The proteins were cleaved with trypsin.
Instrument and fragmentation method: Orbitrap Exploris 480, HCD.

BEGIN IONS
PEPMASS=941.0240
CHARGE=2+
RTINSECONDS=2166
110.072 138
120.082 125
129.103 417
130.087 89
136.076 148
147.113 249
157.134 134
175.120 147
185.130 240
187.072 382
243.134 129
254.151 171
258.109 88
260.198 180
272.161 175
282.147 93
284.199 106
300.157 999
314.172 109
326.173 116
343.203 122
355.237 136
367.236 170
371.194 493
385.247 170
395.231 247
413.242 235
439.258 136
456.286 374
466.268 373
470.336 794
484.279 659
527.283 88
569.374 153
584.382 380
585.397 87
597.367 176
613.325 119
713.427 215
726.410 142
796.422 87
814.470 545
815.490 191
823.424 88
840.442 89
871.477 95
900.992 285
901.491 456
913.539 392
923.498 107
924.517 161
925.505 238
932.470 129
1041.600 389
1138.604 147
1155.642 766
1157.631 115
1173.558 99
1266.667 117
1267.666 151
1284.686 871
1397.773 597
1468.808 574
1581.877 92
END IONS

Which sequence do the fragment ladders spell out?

The precursor appears at m/z 941.0240 with charge 2+; its neutral mass is 1880.033 Da.

With water plus a proton (19.018) as the starting point, the y ladder from the C-terminus reads:
y1 147.113: +128.095 = K
y2 260.198: +113.085 = L/I
y4 470.336: +210.138 = a gap that could be L/I + P
y5 584.382: +114.046 = N
y6 713.427: +129.045 = E
y7 814.470: +101.043 = T
y9 1041.600: +227.130 = a gap that could be A + R, or L/I + N, or Q + V
y10 1155.642: +114.042 = N
y11 1284.686: +129.044 = E
y12 1397.773: +113.087 = L/I
y13 1468.808: +71.035 = A
y14 1581.877: +113.069 = L/I
The last y ion falls 299.16 short of MH+, which corresponds to a gap that could be L/I + W

b-ion series, N-terminus onward, starting at 1.007 (a proton):
b(n) 187.072: +186.065 = a gap that could be W, or A + D, or E + G
b(n) 300.157: +113.085 = L/I
b(n) 413.242: +113.085 = L/I
b(n) 484.279: +71.037 = A
b(n) 597.367: +113.088 = L/I
b(n) 726.410: +129.043 = E
b(n) 840.442: +114.032 = N

Reading, N- to C-terminus: <gap 186.065>LLALEN<gap 227.130>TEN<gap 210.138>LK (unresolved stretches are given as masses). Mass does not tell L from I, so L stands for either.

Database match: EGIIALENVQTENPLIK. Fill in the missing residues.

Gap 186.065 -> EG (186.064)
Gap 227.130 -> VQ (227.127)
Gap 210.138 -> PL (210.137)
Whole peptide: calculated 1880.025 Da, measured 1880.033.

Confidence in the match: very high, 99%
Matched peaks:
300.157,b3
1284.686,y11
470.336,y4
1155.642,y10
484.279,b5
1397.773,y12
1468.808,y13
814.470,y7
129.103,y1-H2O
1041.600,y9
187.072,b2
584.382,y5
456.286,a5
466.268,b5-H2O
147.113,y1
395.231,b4-H2O
185.130,internal-IA
925.505,y8-NH3
413.242,b4
713.427,y6
260.198,y2
597.367,b6
272.161,a3
385.247,a4
924.517,y8-H2O
1267.666,y11-NH3
1138.604,y10-NH3
726.410,b7
355.237,internal-GIIA
157.134,internal-IA-CO
243.134,internal-LE
1266.667,y11-H2O
314.172,internal-ALE
284.199,internal-GII
282.147,b3-H2O
1581.877,y14
130.087,y1-NH3
840.442,b8
823.424,b8-NH3